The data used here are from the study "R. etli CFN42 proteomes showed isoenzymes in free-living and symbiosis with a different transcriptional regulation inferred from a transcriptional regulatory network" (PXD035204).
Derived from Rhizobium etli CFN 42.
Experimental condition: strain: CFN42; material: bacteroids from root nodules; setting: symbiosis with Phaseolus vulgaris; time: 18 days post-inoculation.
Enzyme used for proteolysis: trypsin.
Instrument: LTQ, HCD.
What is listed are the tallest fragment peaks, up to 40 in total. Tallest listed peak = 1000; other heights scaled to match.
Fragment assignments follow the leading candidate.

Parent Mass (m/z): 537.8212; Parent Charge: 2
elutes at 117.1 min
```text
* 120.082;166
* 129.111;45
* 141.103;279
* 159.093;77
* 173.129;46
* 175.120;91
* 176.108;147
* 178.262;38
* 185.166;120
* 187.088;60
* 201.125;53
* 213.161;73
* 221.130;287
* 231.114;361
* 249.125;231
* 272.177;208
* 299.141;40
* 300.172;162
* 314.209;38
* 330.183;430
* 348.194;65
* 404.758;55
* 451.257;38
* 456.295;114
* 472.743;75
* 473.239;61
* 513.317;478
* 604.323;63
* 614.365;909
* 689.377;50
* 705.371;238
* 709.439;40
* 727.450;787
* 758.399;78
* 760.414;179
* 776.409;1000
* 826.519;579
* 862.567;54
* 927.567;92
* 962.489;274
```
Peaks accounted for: y1 +R 175.120; y4 +PLA 456.295; y5 +G 513.317; y6 +T 614.365; y7 +L 727.450; y8 +V 826.519; y9 +T 927.567; b2 +FT 249.125; b3 +V 348.194; y7-H2O 709.439; y8-H2O^2 404.758; b2-H2O 231.114; b3-H2O 330.183; a2 221.130; int(TV-CO) 173.129; int(VL-CO) 185.166; int(TV) 201.125; int(VL) 213.161; int(TVL) 314.209; imm(F) 120.082
Putative peptide: FTVLTGPLAR, probability 99%
PTMs: none
Formula: C50H83N13O13
Calculated monoisotopic mass: 1073.6233 Da
Mass error: +4.2 ppm
Explained intensity: 61%
From protein: Serine--tRNA ligase (serS, Q2K967)
Position in protein: 164-173
Species: Rhizobium etli
Precursor neutral mass: 1073.628 Da